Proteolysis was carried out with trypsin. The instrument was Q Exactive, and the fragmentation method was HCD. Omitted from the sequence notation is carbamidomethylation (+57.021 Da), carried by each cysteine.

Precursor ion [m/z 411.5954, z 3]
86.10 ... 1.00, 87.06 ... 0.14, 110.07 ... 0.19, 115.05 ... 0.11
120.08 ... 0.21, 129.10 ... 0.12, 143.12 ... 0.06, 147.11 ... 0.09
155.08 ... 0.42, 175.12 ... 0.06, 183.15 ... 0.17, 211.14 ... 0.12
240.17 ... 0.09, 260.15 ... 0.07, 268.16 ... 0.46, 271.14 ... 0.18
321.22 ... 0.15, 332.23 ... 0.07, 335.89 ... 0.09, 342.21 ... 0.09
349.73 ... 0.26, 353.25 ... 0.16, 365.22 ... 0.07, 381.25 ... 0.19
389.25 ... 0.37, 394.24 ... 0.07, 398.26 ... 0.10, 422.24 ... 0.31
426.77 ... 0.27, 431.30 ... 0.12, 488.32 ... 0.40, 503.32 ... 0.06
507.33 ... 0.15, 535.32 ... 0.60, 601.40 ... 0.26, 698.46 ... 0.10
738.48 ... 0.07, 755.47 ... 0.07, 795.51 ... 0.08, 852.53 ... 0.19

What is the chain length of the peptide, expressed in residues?
Number of residues: 11.

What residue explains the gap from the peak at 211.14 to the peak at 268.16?
Measured gap 57.02 versus residue mass 57.02: a match to glycine (G).

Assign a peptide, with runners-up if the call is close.
LPGLPGPLVK(gg)K - near certain, 98%

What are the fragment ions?
immonium L/I 86.10, y1-H2O 129.10, y1 147.11, internal-PG 155.08, a2 183.15, b2 211.14, a3 240.17, b3 268.16, internal-VK(gg) 342.21, y5++ 349.73, a4 353.25, internal-PGLP 365.22, b4 381.25, y2 389.25, internal-PGLPG 422.24, y7++ 426.77, y3 488.32, a6 507.33, b6 535.32, y4 601.40, y5 698.46, y6 755.47, y7 852.53